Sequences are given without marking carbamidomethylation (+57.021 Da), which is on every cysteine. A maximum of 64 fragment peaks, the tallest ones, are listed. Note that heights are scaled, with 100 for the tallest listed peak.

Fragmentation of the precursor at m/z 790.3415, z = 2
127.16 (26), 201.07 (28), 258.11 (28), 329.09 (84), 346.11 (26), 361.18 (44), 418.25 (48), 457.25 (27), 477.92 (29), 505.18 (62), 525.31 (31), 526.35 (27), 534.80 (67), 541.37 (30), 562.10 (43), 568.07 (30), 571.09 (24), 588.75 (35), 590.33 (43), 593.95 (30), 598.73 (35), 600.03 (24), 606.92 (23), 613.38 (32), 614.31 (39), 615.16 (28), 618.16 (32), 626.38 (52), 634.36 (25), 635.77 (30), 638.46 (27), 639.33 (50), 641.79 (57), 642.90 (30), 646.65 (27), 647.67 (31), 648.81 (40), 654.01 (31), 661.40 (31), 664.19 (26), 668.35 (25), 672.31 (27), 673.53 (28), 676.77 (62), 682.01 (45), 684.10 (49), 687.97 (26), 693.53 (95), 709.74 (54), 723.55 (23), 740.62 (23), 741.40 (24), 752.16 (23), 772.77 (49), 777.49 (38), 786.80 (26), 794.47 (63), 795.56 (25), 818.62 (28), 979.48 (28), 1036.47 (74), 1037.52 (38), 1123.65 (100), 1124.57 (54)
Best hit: AGAEQSGGQTGMSGGER, very high, 99%
Modified residues: none
Molecular formula: C59H98N22O27S
Calculated mass: 1578.6692 Da
Error: -0.5 ppm
Share of listed intensity explained: 32%
Cleavages seen: 9 of 16
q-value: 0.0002
Organism: Methylorubrum extorquens
Order taken from the database: A1-E4, G8-Q9, G11-M12, G15-R17
Assignments: {"361.18": "y3", "418.25": "y4", "505.18": "y5", "693.53": "y7", "794.47": "y8", "979.48": "y10", "1036.47": "y11", "1123.65": "y12", "626.38": "y13++", "329.09": "b4", "457.25": "b5", "795.56": "y8 13C", "1037.52": "y11 13C", "1124.57": "y12 13C"}

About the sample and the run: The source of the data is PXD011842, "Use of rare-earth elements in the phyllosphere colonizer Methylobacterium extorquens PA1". The sample analysed here came from Methylorubrum extorquens PA1. Enzyme: trypsin. Data were collected with HCD fragmentation on Orbitrap Fusion. Fragment masses are of low resolution, good to about 0.5 m/z.